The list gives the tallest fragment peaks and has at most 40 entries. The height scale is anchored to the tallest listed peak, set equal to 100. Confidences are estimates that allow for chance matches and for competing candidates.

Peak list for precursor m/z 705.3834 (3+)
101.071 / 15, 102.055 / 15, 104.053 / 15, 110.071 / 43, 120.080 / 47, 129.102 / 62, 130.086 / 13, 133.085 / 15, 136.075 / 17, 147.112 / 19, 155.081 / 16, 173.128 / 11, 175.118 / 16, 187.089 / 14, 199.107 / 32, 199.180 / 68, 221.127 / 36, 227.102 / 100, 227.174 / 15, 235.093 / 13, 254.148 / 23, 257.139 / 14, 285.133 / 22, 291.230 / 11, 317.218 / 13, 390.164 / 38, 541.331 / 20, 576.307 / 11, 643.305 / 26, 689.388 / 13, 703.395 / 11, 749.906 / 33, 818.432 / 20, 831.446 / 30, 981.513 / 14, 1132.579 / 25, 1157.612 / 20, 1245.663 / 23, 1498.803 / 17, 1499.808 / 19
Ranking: {"LLPEYPGVLSDVQEEKGIK": 0.90}
Monoisotopic mass: 2113.1307 Da; Precursor error: -1.1 ppm; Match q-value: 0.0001; Protein match: Dihydrofolate reductase (DHFR, P00374); Observed mass: 2113.128 Da
Peak assignments:
- 101.07: imm(Q)
- 102.06: imm(E)
- 129.10: y1-18
- 130.09: y1-17
- 136.08: imm(Y)
- 147.11: y1
- 199.18: a2
- 227.17: b2
- 254.15: internal-PGV
- 317.22: y3
- 390.16: internal-PEY
- 643.31: internal-PEYPGV
- 703.40: y6
- 749.91: y14^2
- 831.45: y7
- 1132.58: y10
- 1245.66: y11
- 1498.80: y14
- 1499.81: y14 13C

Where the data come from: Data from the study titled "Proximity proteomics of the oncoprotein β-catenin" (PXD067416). Biological source: Homo sapiens. Sample conditions: strain: HEK293T; material: cells, streptavidin pull-down of biotinylated proteins; treatment: biotin; dose: 500 µM biotin; time: 3 h biotin labelling; medium: DMEM with 10% fetal bovine serum. The peptides come from proteins digested with trypsin. MS2 spectra: HCD, acquired on LTQ Orbitrap Velos.